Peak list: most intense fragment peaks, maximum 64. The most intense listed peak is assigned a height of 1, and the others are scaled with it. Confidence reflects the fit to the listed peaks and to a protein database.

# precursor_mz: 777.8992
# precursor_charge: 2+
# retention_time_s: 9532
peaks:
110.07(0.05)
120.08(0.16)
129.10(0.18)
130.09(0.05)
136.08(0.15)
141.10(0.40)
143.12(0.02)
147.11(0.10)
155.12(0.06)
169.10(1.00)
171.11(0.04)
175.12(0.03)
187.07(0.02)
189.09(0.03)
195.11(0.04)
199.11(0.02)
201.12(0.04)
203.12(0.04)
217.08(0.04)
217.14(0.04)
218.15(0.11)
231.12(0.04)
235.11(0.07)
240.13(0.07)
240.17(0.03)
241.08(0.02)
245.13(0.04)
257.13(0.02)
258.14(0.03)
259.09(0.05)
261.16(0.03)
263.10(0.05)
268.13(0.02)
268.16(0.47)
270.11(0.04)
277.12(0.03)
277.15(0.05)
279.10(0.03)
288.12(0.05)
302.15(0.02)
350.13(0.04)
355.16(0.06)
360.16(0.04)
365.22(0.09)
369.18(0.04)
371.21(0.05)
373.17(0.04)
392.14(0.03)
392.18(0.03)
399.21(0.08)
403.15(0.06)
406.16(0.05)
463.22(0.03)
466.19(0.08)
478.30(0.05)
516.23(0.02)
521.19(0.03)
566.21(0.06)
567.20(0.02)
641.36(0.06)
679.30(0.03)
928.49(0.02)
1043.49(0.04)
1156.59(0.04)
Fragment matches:
imm(F)	120.08
y1-H2O	129.10
y1-NH3	130.09
imm(Y)	136.08
a2	141.10
internal AV-CO	143.12
y1	147.11
b2	169.10
internal AV	171.11
internal AD	187.07
internal DT-CO	189.09
y2-NH3	201.12
internal VM-CO	203.12
internal DT	217.08
internal MI-CO	217.14
y2	218.15
internal VM	231.12
a3	240.17
internal MI	245.13
internal LF	261.16
b3	268.16
internal DTA-H2O	270.11
internal YL	277.15
internal DY	279.10
internal DTA	288.12
internal AVM	302.15
internal ADY	350.13
internal MID	360.16
y3	365.22
a4	371.21
b4	399.21
internal DTAD	403.15
internal ADYL	463.22
y4	478.30
y5	641.36
y8	928.49
y9	1043.49
y10	1156.59
What it could be: {"PAVMIDTADYLFAK": 0.99}
Mods: none
Elemental formula: C72H111N15O21S
Observed mass: 1553.784 Da
Peptide ends: one end was not made by the enzyme
Residues the ladder does not order: P1-A2, T7-D9

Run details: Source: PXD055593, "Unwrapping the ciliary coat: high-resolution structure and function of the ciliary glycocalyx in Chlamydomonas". Sample organism: Chlamydomonas reinhardtii. The study characterises the ciliary glycocalyx of Chlamydomonas reinhardtii, whose main component is the mucin-like glycoprotein FMG1B, using cryo-EM, cryo-ET and proteomics, and compares wild type with fmg1b and fmg1a-fmg1b mutants. The runs deposited here are in-source CID LC-MS/MS analyses of isolated cilia from the wild-type strain, used to identify N-glycosites of FMG1B. The sample: strain: M32; genotype: wild type; material: isolated cilia. For digestion, trypsin was used. Instrument: Q Exactive HF, HCD.